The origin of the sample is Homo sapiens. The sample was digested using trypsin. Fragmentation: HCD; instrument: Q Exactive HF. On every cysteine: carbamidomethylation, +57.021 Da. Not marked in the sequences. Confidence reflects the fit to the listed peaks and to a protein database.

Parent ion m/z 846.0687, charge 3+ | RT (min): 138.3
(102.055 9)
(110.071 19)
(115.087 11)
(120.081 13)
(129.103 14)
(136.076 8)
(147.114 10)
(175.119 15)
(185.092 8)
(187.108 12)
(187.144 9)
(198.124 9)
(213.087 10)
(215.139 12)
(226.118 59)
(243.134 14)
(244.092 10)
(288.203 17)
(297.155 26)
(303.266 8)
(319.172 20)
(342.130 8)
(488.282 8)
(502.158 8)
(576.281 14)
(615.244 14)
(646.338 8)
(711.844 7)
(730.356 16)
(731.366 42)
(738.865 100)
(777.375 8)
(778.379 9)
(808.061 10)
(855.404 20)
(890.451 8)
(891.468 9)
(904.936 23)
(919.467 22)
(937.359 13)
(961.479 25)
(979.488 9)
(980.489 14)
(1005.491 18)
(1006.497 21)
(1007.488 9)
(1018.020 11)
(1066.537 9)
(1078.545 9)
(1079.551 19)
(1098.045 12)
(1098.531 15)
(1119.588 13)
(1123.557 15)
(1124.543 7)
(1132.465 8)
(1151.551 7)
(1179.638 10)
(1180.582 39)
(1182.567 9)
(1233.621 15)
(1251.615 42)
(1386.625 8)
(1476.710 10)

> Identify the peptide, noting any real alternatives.
DPECLLVATDRDPWHPLSDGSR
Match probability: 0.99

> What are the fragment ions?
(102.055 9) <imm(E)>
(110.071 19) <imm(H)>
(115.087 11) <?>
(120.081 13) <?>
(129.103 14) <?>
(136.076 8) <?>
(147.114 10) <?>
(175.119 15) <y1+>
(185.092 8) <a2+>
(187.108 12) <?>
(187.144 9) <?>
(198.124 9) <?>
(213.087 10) <b2+>
(215.139 12) <?>
(226.118 59) <?>
(243.134 14) <?>
(244.092 10) <?>
(288.203 17) <?>
(297.155 26) <?>
(303.266 8) <?>
(319.172 20) <y3+>
(342.130 8) <b3+>
(488.282 8) <?>
(502.158 8) <b4+>
(576.281 14) <y10++>
(615.244 14) <b5+>
(646.338 8) <?>
(711.844 7) <y12++>
(730.356 16) <?>
(731.366 42) <y7+>
(738.865 100) <?>
(777.375 8) <?>
(778.379 9) <?>
(808.061 10) <?>
(855.404 20) <y15++>
(890.451 8) <?>
(891.468 9) <?>
(904.936 23) <y16++>
(919.467 22) <?>
(937.359 13) <?>
(961.479 25) <y17++>
(979.488 9) <?>
(980.489 14) <?>
(1005.491 18) <?>
(1006.497 21) <?>
(1007.488 9) <?>
(1018.020 11) <y18++>
(1066.537 9) <?>
(1078.545 9) <?>
(1079.551 19) <?>
(1098.045 12) <y19++>
(1098.531 15) <?>
(1119.588 13) <?>
(1123.557 15) <?>
(1124.543 7) <?>
(1132.465 8) <?>
(1151.551 7) <y10+>
(1179.638 10) <?>
(1180.582 39) <?>
(1182.567 9) <?>
(1233.621 15) <?>
(1251.615 42) <?>
(1386.625 8) <?>
(1476.710 10) <?>